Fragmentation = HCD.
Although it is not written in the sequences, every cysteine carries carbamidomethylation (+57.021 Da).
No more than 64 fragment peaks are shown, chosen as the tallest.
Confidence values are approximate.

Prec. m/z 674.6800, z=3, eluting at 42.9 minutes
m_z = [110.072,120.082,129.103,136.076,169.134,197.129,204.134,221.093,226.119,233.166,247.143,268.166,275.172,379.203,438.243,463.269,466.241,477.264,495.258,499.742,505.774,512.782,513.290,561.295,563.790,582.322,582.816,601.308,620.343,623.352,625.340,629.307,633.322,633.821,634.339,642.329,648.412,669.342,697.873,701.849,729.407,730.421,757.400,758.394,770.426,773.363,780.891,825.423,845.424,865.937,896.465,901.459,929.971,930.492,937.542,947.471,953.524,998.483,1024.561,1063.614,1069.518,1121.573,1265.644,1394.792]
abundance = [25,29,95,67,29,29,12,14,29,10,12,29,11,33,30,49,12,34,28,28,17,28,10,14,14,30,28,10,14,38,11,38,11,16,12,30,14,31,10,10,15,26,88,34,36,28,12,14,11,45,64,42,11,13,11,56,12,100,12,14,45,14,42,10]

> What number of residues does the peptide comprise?
A total of 19 residues.

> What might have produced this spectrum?
KYGLSAHPVAPQMFGYAGK
Confidence: 99%

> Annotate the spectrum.
- 204.134: y2
- 275.172: y3
- 438.243: y4
- 495.258: y5
- 642.329: y6
- 773.363: y7
- 998.483: y9
- 499.742: y9++
- 1069.518: y10
- 1265.644: y12
- 633.322: y12++
- 701.849: y13++
- 780.891: y15++
- 865.937: y17++
- 947.471: y18++
- 620.343: b6
- 757.400: b7
- 379.203: b7++
- 953.524: b9
- 477.264: b9++
- 1024.561: b10
- 512.782: b10++
- 625.340: b12++
- 129.103: y1-H2O
- 729.407: a7
- 169.134: PV-CO internal
- 197.129: PV internal
- 221.093: YG internal
- 226.119: PQ internal
- 268.166: PVA internal
- 110.072: H immonium
- 120.082: F immonium
- 136.076: Y immonium
- 633.821: y12++ 13C

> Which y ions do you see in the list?
y2, y3, y4, y5, y6, y7, y9, y10, y12, y13, y15, y17 and y18.

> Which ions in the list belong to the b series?
b6, b7, b9, b10 and b12.

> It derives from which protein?
Sterol carrier protein 2 (SCP2, P22307), residues 150 to 168.

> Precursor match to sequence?
Since the calculated m/z is 674.6804, the error works out to -0.6 ppm.